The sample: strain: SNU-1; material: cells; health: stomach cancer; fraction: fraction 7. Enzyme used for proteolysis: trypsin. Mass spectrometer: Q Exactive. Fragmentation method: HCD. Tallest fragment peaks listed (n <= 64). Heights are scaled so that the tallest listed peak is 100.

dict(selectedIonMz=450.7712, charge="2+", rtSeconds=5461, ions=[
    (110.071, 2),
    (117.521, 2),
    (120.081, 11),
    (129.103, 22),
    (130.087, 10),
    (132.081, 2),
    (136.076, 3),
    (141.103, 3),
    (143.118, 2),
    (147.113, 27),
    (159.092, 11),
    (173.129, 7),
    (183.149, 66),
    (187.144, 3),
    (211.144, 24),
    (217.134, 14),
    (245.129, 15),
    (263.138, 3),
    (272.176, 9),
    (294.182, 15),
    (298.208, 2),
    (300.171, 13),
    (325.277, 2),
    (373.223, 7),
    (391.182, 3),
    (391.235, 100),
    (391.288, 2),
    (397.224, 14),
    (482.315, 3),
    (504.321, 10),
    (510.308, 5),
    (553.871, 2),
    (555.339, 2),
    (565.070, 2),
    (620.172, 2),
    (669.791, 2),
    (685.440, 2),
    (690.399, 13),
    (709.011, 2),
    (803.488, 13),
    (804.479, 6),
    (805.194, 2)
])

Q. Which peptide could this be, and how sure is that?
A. PLWIPFK [0.99]

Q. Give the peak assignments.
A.
m/z 120.08: imm F
m/z 129.10: y1-H2O
m/z 130.09: y1-NH3
m/z 147.11: y1
m/z 159.09: imm W
m/z 183.15: a2
m/z 211.14: b2
m/z 217.13: internal PF-CO
m/z 245.13: internal PF
m/z 272.18: internal LW-CO
m/z 294.18: y2
m/z 300.17: internal LW
m/z 373.22: y3-H2O
m/z 391.24: y3
m/z 397.22: b3
m/z 482.32: a4
m/z 504.32: y4
m/z 510.31: b4
m/z 690.40: y5
m/z 803.49: y6

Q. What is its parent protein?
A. Condensin complex subunit 1 (NCAPD2, Q15021), residues 862 to 868.

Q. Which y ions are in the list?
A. y1, y2, y3, y4, y5 and y6.

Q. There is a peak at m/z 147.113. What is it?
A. Ion y1 is the peak at m/z 147.113: the last residue (K), charge 1+.